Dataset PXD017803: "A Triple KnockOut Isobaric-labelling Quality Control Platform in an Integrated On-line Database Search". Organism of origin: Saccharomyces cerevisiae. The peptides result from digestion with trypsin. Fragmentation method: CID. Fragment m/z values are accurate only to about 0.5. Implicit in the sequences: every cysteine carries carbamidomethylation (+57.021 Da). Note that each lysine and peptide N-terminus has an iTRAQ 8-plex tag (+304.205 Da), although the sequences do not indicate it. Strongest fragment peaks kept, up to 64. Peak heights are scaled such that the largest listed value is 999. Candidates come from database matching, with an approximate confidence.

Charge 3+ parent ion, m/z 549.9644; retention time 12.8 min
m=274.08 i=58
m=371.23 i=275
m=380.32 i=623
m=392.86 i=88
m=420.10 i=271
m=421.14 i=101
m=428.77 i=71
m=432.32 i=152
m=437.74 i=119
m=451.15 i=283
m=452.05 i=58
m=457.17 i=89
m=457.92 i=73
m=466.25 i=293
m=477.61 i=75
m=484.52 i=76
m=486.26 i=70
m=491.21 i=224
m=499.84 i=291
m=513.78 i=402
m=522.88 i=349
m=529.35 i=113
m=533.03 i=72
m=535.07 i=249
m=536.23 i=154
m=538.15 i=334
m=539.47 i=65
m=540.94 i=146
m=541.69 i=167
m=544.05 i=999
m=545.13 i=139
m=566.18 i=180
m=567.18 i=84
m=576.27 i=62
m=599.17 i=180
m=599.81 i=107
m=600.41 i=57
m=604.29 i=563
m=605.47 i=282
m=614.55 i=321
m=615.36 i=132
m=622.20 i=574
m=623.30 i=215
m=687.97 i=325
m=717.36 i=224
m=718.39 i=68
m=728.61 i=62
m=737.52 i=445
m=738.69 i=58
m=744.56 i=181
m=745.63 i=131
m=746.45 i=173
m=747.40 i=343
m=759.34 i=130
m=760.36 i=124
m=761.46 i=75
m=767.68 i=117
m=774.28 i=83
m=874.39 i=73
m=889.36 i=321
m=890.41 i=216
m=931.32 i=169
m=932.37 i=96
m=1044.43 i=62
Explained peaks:
y2 +VR: 274.08
y3 +F: 421.14
y4 +N: 535.07
y5 +S: 622.20
y6 +H: 759.34
y6++: 380.32
y7 +D: 874.39
y7++: 437.74
y8 +G: 931.32
y8++: 466.25
y9 +L: 1044.43
y9++: 522.88
b1 +D: 420.10
b2 +A: 491.21
b3 +L: 604.29
b4 +L: 717.36
b5 +G: 774.28
b6 +D: 889.36
b7++ +H: 513.78
b10++ +SNF: 687.97
b11++ +V: 737.52
y6-H2O++: 371.23
y7-H2O++: 428.77
a3: 576.27
b9++ or y11++: 614.55
p-H2O+++: 544.05
b3 13C: 605.47
y5 13C: 623.30
b4 13C: 718.39
b6 13C: 890.41
y8 13C: 932.37
Top candidate: DALLGDHSNFVR
How sure: 99%
PTMs: only the fixed ones | Elemental formula: C65[13C]7H114N21[15N]O22 | Monoisotopic mass: 1646.8683 Da | Share of listed intensity explained: 65% | Cleavages seen: 11 of 11 | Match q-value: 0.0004 | Taxon: Saccharomyces cerevisiae | Neutral mass: 1646.871 Da | Order not shown by the fragments: none